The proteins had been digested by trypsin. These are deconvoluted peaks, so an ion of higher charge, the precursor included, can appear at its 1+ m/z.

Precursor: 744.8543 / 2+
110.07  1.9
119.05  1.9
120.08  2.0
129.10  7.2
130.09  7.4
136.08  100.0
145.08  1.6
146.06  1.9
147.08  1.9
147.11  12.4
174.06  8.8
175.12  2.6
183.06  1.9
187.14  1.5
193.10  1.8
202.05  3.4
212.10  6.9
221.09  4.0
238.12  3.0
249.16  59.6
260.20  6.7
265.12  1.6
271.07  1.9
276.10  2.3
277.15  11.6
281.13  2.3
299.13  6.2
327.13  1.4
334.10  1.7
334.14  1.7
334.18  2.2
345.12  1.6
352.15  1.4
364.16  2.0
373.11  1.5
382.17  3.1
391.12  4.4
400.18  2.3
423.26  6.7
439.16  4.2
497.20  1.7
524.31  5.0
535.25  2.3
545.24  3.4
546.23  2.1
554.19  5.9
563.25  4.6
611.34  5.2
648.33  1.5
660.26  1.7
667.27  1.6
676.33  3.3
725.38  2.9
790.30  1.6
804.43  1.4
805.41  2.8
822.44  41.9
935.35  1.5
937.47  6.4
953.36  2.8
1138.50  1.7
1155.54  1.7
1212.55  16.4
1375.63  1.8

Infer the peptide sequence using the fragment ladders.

Precursor neutral mass is 1487.694 Da (m/z 744.8543, charge state 2+).

y series | from C-terminus | start H2O + H+ (19.018):
y1 147.11: +128.09 = K
y2 260.20: +113.09 = L/I
y3 423.26: +163.06 = Y
y4 524.31: +101.05 = T
y5 611.34: +87.03 = S
y6 725.38: +114.04 = N
y7 822.44: +97.06 = P
y8 937.47: +115.03 = D
y 1155.54: +218.07 = tentatively A + M(+15.99), or M + S, order unknown
y 1212.55: +57.01 = G
y 1375.63: +163.08 = Y
From the end of the y ladder to the whole peptide (MH+): 113.07 = L/I

b series, N-terminal end first, starting from the mass of a proton (1.007):
b2 277.15: +276.14 = tentatively L/I + Y, order unknown
b3 334.18: +57.03 = G
b 667.27: +333.09 = an open gap

Partial sequence: LYG(218.07 Da)DPNSTYLK. I and L are not distinguished.

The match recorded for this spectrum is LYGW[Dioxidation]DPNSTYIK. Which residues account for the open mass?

- W[Dioxidation]: calculated 218.069, observed 218.07
Its calculated mass is 1487.693 Da, and the precursor gives 1487.694.

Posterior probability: 90%
Fragment matches: 136.08 -> Imm-Y; 249.16 -> a2; 822.44 -> y7; 1212.55 -> y10; 147.11 -> y1; 277.15 -> b2; 130.09 -> y1-NH3; 129.10 -> y1-H2O; 212.10 -> int PN; 423.26 -> y3; 260.20 -> y2; 937.47 -> y8; 299.13 -> int PNS; 554.19 -> int YGW[Dioxidation]D; 611.34 -> y5; 524.31 -> y4; 563.25 -> int PNSTY; 391.12 -> int GW[Dioxidation]D; 439.16 -> int YGW[Dioxidation]; 221.09 -> int YG; 676.33 -> int PNSTYI; 725.38 -> y6; 805.41 -> y7-NH3; 281.13 -> int PNS-H2O; 400.18 -> int PNST; 276.10 -> int GW[Dioxidation]; 334.18 -> b3; 193.10 -> int YG-CO; 1375.63 -> y11; 334.10 -> int W[Dioxidation]D; 1138.50 -> y9-NH3; 334.14 -> int STY-H2O; 1155.54 -> y9; 265.12 -> int TY; 667.27 -> b5; 804.43 -> y7-H2O; 352.15 -> int STY